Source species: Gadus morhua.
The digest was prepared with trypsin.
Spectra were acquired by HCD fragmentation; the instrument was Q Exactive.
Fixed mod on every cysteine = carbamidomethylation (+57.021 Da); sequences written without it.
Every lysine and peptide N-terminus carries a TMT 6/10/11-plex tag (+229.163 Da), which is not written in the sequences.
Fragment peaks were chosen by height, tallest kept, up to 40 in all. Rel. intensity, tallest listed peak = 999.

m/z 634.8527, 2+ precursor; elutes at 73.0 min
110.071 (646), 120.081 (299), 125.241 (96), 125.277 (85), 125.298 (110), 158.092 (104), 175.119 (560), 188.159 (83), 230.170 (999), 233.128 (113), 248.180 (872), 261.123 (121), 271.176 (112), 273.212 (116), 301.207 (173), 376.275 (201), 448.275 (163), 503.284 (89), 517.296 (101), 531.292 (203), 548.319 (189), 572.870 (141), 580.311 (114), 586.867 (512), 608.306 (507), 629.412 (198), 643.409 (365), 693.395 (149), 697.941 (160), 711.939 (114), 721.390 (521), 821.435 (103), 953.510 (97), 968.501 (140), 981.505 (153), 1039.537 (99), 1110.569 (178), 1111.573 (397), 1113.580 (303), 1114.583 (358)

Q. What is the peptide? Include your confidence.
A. AFCLPYLR
Confidence: 99%

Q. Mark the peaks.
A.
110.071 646 ?
120.081 299 Imm-F
125.241 96 ?
125.277 85 ?
125.298 110 ?
158.092 104 y1-NH3
175.119 560 y1
188.159 83 ?
230.170 999 cleaved tag
233.128 113 ?
248.180 872 ?
261.123 121 ?
271.176 112 y2-NH3
273.212 116 a1
301.207 173 b1
376.275 201 ?
448.275 163 b2
503.284 89 ?
517.296 101 ?
531.292 203 y4-NH3
548.319 189 y4
572.870 141 ?
580.311 114 a3
586.867 512 ?
608.306 507 b3
629.412 198 ?
643.409 365 ?
693.395 149 a4
697.941 160 ?
711.939 114 ?
721.390 521 b4
821.435 103 y6
953.510 97 a6
968.501 140 y7
981.505 153 b6
1039.537 99 ?
1110.569 178 ?
1111.573 397 ?
1113.580 303 ?
1114.583 358 ?